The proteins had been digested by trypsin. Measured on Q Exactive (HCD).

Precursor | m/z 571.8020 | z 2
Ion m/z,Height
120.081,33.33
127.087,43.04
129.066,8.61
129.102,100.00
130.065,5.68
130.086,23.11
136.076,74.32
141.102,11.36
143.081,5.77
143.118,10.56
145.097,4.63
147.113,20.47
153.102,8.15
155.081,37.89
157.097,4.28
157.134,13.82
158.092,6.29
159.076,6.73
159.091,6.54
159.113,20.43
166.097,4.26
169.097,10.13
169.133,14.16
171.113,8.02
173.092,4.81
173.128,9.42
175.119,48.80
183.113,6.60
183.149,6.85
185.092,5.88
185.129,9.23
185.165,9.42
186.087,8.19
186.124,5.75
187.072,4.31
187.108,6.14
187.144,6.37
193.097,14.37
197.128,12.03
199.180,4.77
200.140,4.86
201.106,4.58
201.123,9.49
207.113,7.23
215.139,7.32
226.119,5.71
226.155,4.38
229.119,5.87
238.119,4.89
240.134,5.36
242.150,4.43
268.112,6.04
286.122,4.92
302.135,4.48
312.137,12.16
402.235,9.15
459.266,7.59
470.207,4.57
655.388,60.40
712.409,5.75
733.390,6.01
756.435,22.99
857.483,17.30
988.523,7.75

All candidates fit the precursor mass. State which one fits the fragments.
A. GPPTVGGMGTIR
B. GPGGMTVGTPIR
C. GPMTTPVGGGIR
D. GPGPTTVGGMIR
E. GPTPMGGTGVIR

C, peptide GPMTTPVGGGIR. Matched b and y ions per candidate: 3 for A, 3 for B, 8 for C, 4 for D and 3 for E.

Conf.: 0.99
Ions assigned: 127.087 (a2) | 155.081 (b2) | 158.092 (y1-17) | 175.119 (y1) | 268.112 (b3-18) | 286.122 (b3) | 459.266 (y5) | 470.207 (b5-18) | 655.388 (y7) | 756.435 (y8) | 857.483 (y9) | 988.523 (y10)